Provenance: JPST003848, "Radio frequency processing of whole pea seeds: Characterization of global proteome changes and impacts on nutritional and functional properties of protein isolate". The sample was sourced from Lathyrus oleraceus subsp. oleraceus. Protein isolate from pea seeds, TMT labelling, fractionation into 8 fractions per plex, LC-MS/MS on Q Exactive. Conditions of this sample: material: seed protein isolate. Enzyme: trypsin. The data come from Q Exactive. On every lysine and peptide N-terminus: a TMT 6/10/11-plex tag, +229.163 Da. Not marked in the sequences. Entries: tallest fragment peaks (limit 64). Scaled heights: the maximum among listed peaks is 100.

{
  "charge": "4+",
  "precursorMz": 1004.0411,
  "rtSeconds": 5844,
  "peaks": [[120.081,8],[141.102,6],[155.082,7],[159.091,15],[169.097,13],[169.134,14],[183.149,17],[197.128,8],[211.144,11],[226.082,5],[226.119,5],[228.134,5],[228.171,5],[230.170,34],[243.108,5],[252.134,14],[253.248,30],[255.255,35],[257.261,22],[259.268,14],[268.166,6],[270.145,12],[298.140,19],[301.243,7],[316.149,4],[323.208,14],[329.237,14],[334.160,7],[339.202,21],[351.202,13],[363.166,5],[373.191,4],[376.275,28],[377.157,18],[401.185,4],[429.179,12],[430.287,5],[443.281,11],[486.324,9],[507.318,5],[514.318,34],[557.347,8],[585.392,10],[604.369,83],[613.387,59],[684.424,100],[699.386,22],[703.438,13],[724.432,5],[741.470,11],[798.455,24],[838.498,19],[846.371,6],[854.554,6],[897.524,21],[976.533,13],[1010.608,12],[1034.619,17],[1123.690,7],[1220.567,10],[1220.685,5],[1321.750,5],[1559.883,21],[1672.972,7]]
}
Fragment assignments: 120.081 is imm F, 230.170 is intact tag, 430.287 is b2, 699.386 is b5, 798.455 is b6, 846.371 is y7, 897.524 is b7, 1010.608 is b8, 1123.690 is b9
Likeliest peptide: LSPGDVVIIPAGHPVAITASSNLNLLAFGINAENNER, probability 60%